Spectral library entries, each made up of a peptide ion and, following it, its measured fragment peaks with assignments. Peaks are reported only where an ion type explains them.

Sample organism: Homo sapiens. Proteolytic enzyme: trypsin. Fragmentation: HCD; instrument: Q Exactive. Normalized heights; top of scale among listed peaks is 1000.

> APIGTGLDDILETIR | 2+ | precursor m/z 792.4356
141.103=446 (a2)
169.098=668 (b2)
175.120=417 (y1)
268.166=66 (internal PIG)
282.182=67 (b3)
339.204=123 (b4)
631.375=141 (y5)
744.465=143 (y6)
748.413=119 (y14-NH3++)
756.922=94 (y14++)
859.491=261 (y7)
974.519=397 (y8)
1144.619=573 (y10)
1245.666=350 (y11)
1302.691=1000 (y12)
1415.783=370 (y13)
1416.798=387 (y13 M+1)
Match confidence: 99%

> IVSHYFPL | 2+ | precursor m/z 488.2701
136.076=152 (immonium Y)
185.166=240 (a2)
213.161=60 (b2)
229.156=1000 (y2)
306.157=64 (internal VSH-H2O)
324.168=122 (internal VSH)
370.153=61 (internal SHY-H2O)
376.225=31 (y3)
388.163=482 (internal SHY)
409.258=93 (a4)
419.242=68 (b4-H2O)
437.252=161 (b4)
448.199=43 (internal HYF)
535.232=215 (internal SHYF)
572.322=191 (a5)
582.310=24 (b5-H2O)
600.316=333 (b5)
719.387=126 (a6)
747.385=292 (b6)
Match confidence: 85%